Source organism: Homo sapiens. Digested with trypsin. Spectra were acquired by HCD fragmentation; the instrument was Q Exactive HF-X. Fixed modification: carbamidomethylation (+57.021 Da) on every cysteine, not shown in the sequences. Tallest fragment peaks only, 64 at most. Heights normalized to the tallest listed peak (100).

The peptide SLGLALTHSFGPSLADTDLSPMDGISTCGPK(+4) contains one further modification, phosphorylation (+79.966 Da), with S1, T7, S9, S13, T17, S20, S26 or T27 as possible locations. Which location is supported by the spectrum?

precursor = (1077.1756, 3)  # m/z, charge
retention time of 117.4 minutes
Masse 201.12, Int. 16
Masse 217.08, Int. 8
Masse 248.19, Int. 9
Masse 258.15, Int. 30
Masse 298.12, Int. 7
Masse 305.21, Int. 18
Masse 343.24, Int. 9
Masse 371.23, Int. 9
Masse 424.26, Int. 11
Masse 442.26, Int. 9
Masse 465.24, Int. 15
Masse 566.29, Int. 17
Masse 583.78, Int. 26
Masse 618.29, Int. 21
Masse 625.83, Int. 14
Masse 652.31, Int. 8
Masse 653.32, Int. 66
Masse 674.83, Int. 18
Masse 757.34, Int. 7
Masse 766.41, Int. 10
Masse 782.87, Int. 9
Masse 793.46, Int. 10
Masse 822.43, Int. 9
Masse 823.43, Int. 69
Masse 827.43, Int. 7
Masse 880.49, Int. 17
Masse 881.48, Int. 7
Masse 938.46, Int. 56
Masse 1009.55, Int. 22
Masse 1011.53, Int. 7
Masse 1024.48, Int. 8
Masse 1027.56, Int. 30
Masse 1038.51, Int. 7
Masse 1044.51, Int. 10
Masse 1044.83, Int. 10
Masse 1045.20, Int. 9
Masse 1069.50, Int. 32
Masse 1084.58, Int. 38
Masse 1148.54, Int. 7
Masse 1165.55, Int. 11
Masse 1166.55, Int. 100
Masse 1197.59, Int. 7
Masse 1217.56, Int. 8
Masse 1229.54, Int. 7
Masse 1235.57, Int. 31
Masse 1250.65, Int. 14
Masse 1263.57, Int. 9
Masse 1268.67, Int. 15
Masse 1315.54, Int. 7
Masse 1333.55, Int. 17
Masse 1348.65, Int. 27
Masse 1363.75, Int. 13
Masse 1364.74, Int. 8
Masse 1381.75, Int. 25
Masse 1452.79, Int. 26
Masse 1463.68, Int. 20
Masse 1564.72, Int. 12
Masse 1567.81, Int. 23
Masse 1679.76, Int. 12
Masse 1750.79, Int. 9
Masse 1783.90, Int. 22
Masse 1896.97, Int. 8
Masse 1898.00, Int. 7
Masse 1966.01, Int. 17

On the basis of y12 at 1333.55, b18 at 1783.90 and b19 at 1896.97, the site that fits is S20, not T17. Ion evidence (y6 at 653.32, y8 at 823.43 and y11 at 1166.55) fits S20, not S26. b14 at 1381.75, b15 at 1452.79 and b16 at 1567.81 can be explained by S20 but not by S13. SLGLALTHSFGPSLADTDLS(ph)PMDGISTCGPK(+4), with S20 as the site.

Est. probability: 99%
Peak labels:
201.12 → b2
217.08 → internal-DT
248.19 → y2
258.15 → b3
305.21 → y3
343.24 → a4
371.23 → b4
424.26 → b5-H2O
442.26 → b5
465.24 → y4
566.29 → y5
583.78 → y11^2
618.29 → y12-H3PO4^2
625.83 → b13-H2O^2
653.32 → y6
674.83 → y13-H3PO4^2
766.41 → y7
782.87 → y15-H3PO4^2
793.46 → b8
823.43 → y8
880.49 → b9
938.46 → y9
1009.55 → b10-H2O
1024.48 → y20-H3PO4^2
1027.56 → b10
1044.51 → parent-H3PO4^3
1069.50 → y10
1084.58 → b11
1148.54 → y11-H2O
1166.55 → y11
1235.57 → y12-H3PO4
1250.65 → b13-H2O
1268.67 → b13
1315.54 → y12-H2O
1333.55 → y12
1348.65 → y13-H3PO4
1363.75 → b14-H2O
1381.75 → b14
1452.79 → b15
1463.68 → y14-H3PO4
1564.72 → y15-H3PO4
1567.81 → b16
1679.76 → y16-H3PO4
1750.79 → y17-H3PO4
1783.90 → b18
1896.97 → b19
1966.01 → b20-H3PO4